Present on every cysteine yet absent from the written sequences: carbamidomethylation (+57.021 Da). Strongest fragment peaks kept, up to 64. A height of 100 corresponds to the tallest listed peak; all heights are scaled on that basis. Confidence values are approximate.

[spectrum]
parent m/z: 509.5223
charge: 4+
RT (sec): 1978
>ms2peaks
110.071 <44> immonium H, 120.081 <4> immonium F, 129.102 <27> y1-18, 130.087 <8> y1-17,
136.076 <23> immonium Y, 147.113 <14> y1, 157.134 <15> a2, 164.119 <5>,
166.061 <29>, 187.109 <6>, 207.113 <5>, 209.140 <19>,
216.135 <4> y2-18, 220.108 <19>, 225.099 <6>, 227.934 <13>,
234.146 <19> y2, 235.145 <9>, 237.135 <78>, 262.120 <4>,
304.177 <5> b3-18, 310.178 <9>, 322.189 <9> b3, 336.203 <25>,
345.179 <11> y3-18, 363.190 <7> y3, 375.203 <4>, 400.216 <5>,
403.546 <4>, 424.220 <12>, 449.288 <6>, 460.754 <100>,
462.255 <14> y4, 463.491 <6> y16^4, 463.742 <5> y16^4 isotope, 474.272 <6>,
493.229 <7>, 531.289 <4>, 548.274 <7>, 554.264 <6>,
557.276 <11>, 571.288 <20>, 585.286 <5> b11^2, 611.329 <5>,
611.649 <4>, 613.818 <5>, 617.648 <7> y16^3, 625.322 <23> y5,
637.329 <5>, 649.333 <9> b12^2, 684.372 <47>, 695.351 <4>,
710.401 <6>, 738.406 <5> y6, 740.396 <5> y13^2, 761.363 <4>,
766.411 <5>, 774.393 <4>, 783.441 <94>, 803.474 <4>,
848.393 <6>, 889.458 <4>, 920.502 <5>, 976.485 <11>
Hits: {"ALHSFGIRDGDKIYVESK": "99%"}
Theoretical neutral mass: 2034.0534 Da | Mass error: +3.3 ppm | Share of listed intensity explained: 30% | Cleavages seen: 10 of 17 | Source protein: Tubulin-specific chaperone cofactor E-like protein (Tbcel, G5APF3) | Position in protein: 405-422 | Species: Heterocephalus glaber | Observed mass: 2034.060 Da | Order not shown by the fragments: A1-L2, S4-F5, G6-D11
Likely co-fragmented peptide: VHVIFNYK (2+), giving b2 237.14, y2 310.18, b3 336.20, y3 424.22, b4 449.29, y4 571.29, y5 684.37, b6 710.40, y6 783.44, y7 920.50

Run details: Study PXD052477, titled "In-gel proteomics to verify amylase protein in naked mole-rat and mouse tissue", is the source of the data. The study covers Mus musculus and Heterocephalus glaber. Conditions of this sample: extract: in-gel tryptic digest. Enzyme used for proteolysis: trypsin. The peptide ions were fragmented by HCD; the mass spectrometer was Orbitrap Exploris 480.